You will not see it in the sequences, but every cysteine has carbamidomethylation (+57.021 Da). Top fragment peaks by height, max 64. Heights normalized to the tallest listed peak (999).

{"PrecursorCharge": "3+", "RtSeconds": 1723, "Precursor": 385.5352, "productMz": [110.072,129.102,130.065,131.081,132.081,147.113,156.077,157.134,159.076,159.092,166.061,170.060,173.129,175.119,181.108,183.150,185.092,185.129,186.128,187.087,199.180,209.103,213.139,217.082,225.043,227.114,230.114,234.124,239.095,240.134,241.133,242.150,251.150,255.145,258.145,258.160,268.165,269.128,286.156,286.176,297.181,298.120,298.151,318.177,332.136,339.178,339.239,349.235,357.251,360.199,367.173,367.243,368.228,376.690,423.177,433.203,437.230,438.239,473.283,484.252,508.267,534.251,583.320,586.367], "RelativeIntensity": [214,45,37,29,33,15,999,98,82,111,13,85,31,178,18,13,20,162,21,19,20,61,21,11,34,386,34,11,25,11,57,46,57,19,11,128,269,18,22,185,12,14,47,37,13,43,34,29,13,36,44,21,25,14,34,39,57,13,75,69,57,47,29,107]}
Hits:
1) LHWAITDGNK [highly likely]
Modified residues: none | Molecular formula: C52H79N15O15 | Error: -3.7 ppm | Bonds covered: 8 of 9 | From protein: Phosphate-binding protein PstS 1 (pstS1, P9WGU1) | Residues: 336-345 | Taxon: Mycobacterium tuberculosis | Termini: one end was not made by the enzyme | Residues the ladder does not order: L1-H2
Matched peaks:
imm H	110.072
y(1)-H2O	129.102
y(2)²⁺	131.081
y(1)	147.113
imm W	159.092
b(2)	251.150
y(3)	318.177
y(4)	433.203
b(3)	437.230
b(4)	508.267
y(5)	534.251

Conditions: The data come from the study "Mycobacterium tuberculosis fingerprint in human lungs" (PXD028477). The study covers Homo sapiens and Mycobacterium tuberculosis H37Rv. Conditions of this sample: material: exhaled breath condensate; extract: total protein, trypsin digest. Cleaved with trypsin. Instrument for these spectra: Q Exactive HF-X.